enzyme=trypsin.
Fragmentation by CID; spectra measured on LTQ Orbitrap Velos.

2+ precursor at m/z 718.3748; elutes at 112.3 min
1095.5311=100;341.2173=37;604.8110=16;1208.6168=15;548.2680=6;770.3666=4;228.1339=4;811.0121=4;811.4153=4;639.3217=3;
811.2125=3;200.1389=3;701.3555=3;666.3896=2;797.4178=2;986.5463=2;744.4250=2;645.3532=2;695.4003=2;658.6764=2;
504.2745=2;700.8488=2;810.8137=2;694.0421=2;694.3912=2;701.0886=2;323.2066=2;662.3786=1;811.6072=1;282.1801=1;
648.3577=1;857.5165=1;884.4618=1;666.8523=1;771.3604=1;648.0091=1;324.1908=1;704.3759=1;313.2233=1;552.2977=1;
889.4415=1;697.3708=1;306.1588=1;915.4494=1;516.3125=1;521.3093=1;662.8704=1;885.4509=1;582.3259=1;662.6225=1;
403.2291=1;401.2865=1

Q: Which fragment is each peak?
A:
1095.53: y9
341.22: b3
604.81: y10++
1208.62: y10
548.27: y9++
770.37: y6
228.13: b2
639.32: y5
200.14: a2
666.39: b6
797.42: b7
323.21: b3-H2O
884.46: b8
324.19: b3-NH3
313.22: a3
552.30: y4
306.16: y2

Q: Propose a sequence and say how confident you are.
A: {"NIIPDLMSFVMR": "99%"}

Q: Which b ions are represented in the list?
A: b2, b3, b6, b7 and b8.

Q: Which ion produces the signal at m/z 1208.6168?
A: At m/z 1208.6168: y10, corresponding to the last 10 residues (IPDLMSFVMR), charge 1+.

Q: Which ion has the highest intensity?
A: The identity of the m/z 1095.5311 peak is y9: the last 9 residues (PDLMSFVMR), charge 1+.